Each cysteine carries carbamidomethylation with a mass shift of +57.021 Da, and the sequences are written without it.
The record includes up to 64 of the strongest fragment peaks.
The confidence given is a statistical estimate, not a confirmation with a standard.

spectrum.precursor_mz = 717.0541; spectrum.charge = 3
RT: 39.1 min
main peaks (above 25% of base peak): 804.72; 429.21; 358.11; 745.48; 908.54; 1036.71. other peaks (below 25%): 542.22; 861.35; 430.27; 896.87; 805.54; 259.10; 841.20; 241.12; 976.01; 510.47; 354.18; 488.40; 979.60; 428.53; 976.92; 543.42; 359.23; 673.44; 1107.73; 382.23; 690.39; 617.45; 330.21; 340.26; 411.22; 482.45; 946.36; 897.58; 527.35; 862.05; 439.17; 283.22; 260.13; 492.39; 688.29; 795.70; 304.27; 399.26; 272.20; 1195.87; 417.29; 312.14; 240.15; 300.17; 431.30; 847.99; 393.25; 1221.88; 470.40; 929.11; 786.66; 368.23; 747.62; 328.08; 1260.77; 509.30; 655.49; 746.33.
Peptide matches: {"[+42.0106]-SEVALPAPAASTAPEKPSAGKK": "60%"}
Precursor neutral mass: 2148.140 Da
Peak annotations: 804.72 = y17++ | 861.35 = y18++ | 896.87 = y19++ | 946.36 = y20++ | 259.10 = b2 | 358.11 = b3 | 429.21 = b4 | 542.22 = b5 | 1036.71 = b11 | 241.12 = b2-H2O | 340.26 = b3-H2O | 411.22 = b4-H2O | 330.21 = a3 | 359.23 = b3 isotope | 430.27 = b4 isotope | 543.42 = b5 isotope

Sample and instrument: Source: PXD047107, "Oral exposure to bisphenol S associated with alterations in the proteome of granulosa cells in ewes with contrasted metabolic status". This one is from Ovis aries. Sample conditions: strain: Ile-de-France; material: granulosa cells from preovulatory follicles; fraction: gel band 3. Proteins were subjected to digestion with trypsin. Tandem mass spectra were obtained on LTQ Orbitrap Velos. The fragment scans are low resolution (about ±0.5 m/z).